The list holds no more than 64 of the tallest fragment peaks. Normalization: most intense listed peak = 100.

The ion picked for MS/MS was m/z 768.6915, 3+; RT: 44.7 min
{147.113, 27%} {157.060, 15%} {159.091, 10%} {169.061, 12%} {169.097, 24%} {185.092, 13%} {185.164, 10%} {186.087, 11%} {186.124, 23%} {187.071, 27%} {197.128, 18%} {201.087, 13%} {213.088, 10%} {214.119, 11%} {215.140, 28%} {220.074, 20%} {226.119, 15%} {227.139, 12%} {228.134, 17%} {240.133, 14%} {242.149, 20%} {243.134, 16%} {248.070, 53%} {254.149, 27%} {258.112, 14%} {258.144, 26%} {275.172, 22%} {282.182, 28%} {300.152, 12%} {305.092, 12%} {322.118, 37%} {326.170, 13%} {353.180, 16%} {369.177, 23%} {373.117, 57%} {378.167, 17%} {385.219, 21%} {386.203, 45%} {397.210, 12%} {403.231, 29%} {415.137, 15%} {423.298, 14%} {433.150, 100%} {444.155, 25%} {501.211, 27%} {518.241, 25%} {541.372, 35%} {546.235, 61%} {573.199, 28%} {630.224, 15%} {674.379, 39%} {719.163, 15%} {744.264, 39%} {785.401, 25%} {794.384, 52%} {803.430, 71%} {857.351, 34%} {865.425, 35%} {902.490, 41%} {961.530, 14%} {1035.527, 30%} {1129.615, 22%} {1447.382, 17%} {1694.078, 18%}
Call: C(+57.02)SGQIPC(+57.02)DAEGNLVEGTIQQK, probability 99%
Modifications: carbamidomethylation on C1 and carbamidomethylation on C7 | Elemental formula: C93H154N28O36S2 | Theoretical neutral mass: 2303.0522 Da | Bond coverage: 11 of 20 | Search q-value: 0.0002 | Protein match: 2-iminobutanoate/2-iminopropanoate deaminase (MMYC01_202350, A0A175WEF5) | Position in protein: 39-59 | Organism: Madurella mycetomatis | Precursor neutral mass: 2303.053 Da | Peptide ends: one end was not made by the enzyme
Ion assignments:
147.113 y1
220.074 a2
248.070 b2
258.144 y2-NH3
275.172 y2
305.092 b3
373.117 internal PC(+57.02)D
385.219 y3-H2O
386.203 y3-NH3
403.231 y3
415.137 b4-H2O
433.150 b4
444.155 internal PC(+57.02)DA
518.241 a5
546.235 b5
573.199 internal PC(+57.02)DAE
674.379 y6
803.430 y7
902.490 y8
1129.615 y10

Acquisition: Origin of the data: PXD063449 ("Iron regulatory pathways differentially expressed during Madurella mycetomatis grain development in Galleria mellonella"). Organism(s): Madurella mycetomatis. Sample conditions: strain: MM55; material: mycelia; treatment: iron limitation; time: 7 days; medium: iron-deplete yeast nitrogen base with glucose and glutamine, pH 6.5; extract: SDS lysate, FASP tryptic digest. Enzyme used for proteolysis: trypsin. The mass spectrometer used was Q Exactive, with HCD as the fragmentation method.